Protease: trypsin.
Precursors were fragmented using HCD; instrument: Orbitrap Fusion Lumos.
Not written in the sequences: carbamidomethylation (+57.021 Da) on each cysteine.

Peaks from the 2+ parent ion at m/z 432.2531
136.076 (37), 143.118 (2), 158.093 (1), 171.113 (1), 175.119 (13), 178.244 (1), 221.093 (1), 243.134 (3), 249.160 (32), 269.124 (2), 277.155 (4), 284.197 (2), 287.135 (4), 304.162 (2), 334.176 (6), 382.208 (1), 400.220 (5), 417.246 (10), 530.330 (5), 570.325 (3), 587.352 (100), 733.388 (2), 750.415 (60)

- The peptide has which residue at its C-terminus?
  Arginine, written R.

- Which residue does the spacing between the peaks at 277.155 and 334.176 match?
  The spacing comes out at 57.021. That corresponds to glycine (G), residue mass 57.021.

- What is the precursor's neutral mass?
  With 1.00728 as the proton mass, (m/z − 1.00728) × 2 = 862.492 Da.

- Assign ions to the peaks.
  y(1) +R = 175.119 | y(2) +E = 304.162 | y(3) +L = 417.246 | y(4) +I = 530.330 | y(5) +G = 587.352 | y(6) +Y = 750.415 | b(2) +IY = 277.155 | b(3) +G = 334.176 | y(1)-NH3 = 158.093 | y(2)-NH3 = 287.135 | y(3)-NH3 = 400.220 | y(5)-NH3 = 570.325 | y(6)-NH3 = 733.388 | a(2) = 249.160 | internal GI-CO = 143.118 | internal GI = 171.113 | internal YG = 221.093 | internal LE = 243.134 | internal GIL = 284.197 | immonium Y = 136.076

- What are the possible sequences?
  IYGILER
Confidence: confident, 99%

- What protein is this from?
  Small ribosomal subunit protein uS4 (rpsD, Q2RFS5), residues 66 to 72; the same sequence is also encoded elsewhere (other genes: 1).